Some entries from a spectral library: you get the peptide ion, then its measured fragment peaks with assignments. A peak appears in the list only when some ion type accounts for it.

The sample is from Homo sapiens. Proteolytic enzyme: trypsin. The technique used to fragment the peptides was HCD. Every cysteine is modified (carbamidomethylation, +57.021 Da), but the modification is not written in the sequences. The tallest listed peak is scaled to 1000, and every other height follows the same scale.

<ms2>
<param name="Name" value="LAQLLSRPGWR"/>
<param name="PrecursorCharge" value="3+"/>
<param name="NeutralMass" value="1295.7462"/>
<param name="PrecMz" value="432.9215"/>
<mz_array>157.1330 175.1181 185.1277 200.1021 214.1538 242.1484 313.1856 379.7048 436.2469 492.7886 498.2419 515.2694 547.8135 548.3069 556.8177 583.8243 592.3359 654.3444 741.3761 854.4609 967.5419</mz_array>
<intensity_array>257 96 132 61 33 13 72 149 273 513 23 167 99 262 1000 27 939 12 99 66 38</intensity_array>
<ann>"a2" "y1" "b2" "internal AQ" "internal QL-CO" "internal QL" "b3" "y6²⁺" "y7²⁺" "y8²⁺" "y4-NH3" "y4" "y9-H2O²⁺" "y9-NH3²⁺" "y9²⁺" "y10-NH3²⁺" "y10²⁺" "y5-NH3" "y6-NH3" "y7-NH3" "y8-NH3"</ann>
</ms2>
Confidence in the match: 0.99

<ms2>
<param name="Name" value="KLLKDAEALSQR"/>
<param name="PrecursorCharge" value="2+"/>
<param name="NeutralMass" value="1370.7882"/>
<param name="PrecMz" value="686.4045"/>
<mz_array>101.1080 175.1196 183.1138 201.1244 224.1765 242.1868 303.1765 337.2599 355.2708 390.2107 483.3668 509.2730 565.8127 574.3328 580.3852 622.3552 677.3915 677.8941 703.3752 774.4127 889.4412 1017.5334 1130.6218</mz_array>
<intensity_array>118 199 112 125 125 400 56 125 282 132 172 194 430 258 56 304 182 322 217 498 1000 714 582</intensity_array>
<ann>"a1" "y1" "internal LS-H2O" "internal LS" "b2-H2O" "b2" "y2" "b3-H2O" "b3" "y3" "b4" "y9²⁺" "y10²⁺" "y5" "b5-H2O" "y11²⁺" "parent-H2O²⁺" "parent-NH3²⁺" "y6" "y7" "y8" "y9" "y10"</ann>
</ms2>
Confidence in the match: 0.99

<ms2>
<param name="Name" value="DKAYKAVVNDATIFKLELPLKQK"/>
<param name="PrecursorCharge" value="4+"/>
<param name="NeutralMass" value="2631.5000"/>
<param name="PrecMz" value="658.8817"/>
<mz_array>129.1023 226.1184 244.1286 258.1444 275.1715 276.1707 315.1653 478.2306 552.7876 613.4028 622.3933 629.8249 654.6295 654.8783 678.9333 726.4883 729.4587 764.9755 773.4534 776.4307 797.1319 797.4658 822.4899 855.5286 875.4949 879.5117 929.0455 968.6131 978.5747 1014.0972 1096.7051</mz_array>
<intensity_array>1000 333 197 120 122 148 150 157 146 692 143 119 259 286 134 212 321 269 136 166 291 467 218 280 110 423 232 251 116 183 112</intensity_array>
<ann>"y1-H2O" "b2-H2O" "b2" "y2-NH3" "y2" "internal FK" "b3" "b4" "b10²⁺" "y5" "y10²⁺" "b12-H2O²⁺" "parent-NH3⁴⁺" "parent-NH3⁴⁺ isotope" "y11²⁺" "y6" "y12²⁺" "y13²⁺" "y20³⁺" "b7" "y21³⁺" "y21³⁺ isotope" "y14²⁺" "y7" "b8" "y15²⁺" "y16²⁺" "y8" "y17²⁺" "y18²⁺" "y9"</ann>
</ms2>
Confidence in the match: 0.99

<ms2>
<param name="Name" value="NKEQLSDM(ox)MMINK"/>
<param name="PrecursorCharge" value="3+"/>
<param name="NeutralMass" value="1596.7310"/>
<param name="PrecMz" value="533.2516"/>
<mz_array>104.0536 129.1028 130.0868 147.1132 226.1193 243.1458 244.1298 258.1090 261.1566 263.0703 350.1016 354.1787 374.2408 482.2368 483.2204 500.2480 505.2815 613.3318 636.3229 783.3561 815.3903 898.3828 985.4196</mz_array>
<intensity_array>147 1000 149 260 276 182 127 91 433 91 83 98 291 85 112 262 291 86 215 86 99 87 94</intensity_array>
<ann>"imm. M" "y1-H2O" "y1-NH3" "y1" "b2-NH3" "b2" "y2-NH3" "internal EQ" "y2" "internal DM(ox)" "internal SDM(ox)" "b3-H2O" "y3" "b4-H2O" "b4-NH3" "b4" "y4" "b5" "y5" "y6" "b7" "y7" "y8"</ann>
</ms2>
Confidence in the match: 0.95
Runners-up: NKEQLSDMM(ox)MINK [0.05]

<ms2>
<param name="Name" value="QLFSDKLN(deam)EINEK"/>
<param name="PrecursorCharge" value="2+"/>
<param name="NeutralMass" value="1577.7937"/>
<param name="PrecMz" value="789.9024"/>
<mz_array>120.0806 129.1021 130.0863 147.1127 214.1549 224.1392 225.1230 242.1498 244.0924 244.1297 258.1445 276.1548 372.1905 373.1701 389.2181 390.1978 503.2813 573.2651 632.3254 747.3516 815.4308 860.4343 930.4592 988.5283 1103.5591 1190.5928 1337.6646</mz_array>
<intensity_array>813 746 280 344 1000 191 116 451 115 187 258 212 131 150 118 435 260 128 302 500 111 336 100 142 99 275 225</intensity_array>
<ann>"imm. F" "y1-H2O" "y1-NH3" "y1" "a2" "b2-H2O" "b2-NH3" "b2" "internal NE" "internal DK" "y2-H2O" "y2" "b3-NH3" "y3-NH3" "b3" "y3" "y4" "b5-H2O" "y5" "y6" "b7-NH3" "y7" "b8-NH3" "y8" "y9" "y10" "y11"</ann>
</ms2>
Confidence in the match: 0.99

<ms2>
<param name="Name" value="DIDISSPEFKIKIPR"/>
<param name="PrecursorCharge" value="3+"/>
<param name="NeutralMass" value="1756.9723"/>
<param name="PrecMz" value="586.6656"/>
<mz_array>102.0555 120.0811 175.1193 185.0919 199.1082 201.1234 227.1024 229.1185 272.1720 344.1447 564.3506 626.4374 651.3826 754.5292 901.5970 1127.6899</mz_array>
<intensity_array>92 179 135 56 62 1000 122 223 102 105 131 88 68 70 66 90</intensity_array>
<ann>"imm. E" "imm. F" "y1" "internal SP" "internal PE-CO" "a2" "internal PE" "b2" "y2" "b3" "y9²⁺" "y5" "y11²⁺" "y6" "y7" "y9"</ann>
</ms2>
Confidence in the match: 0.99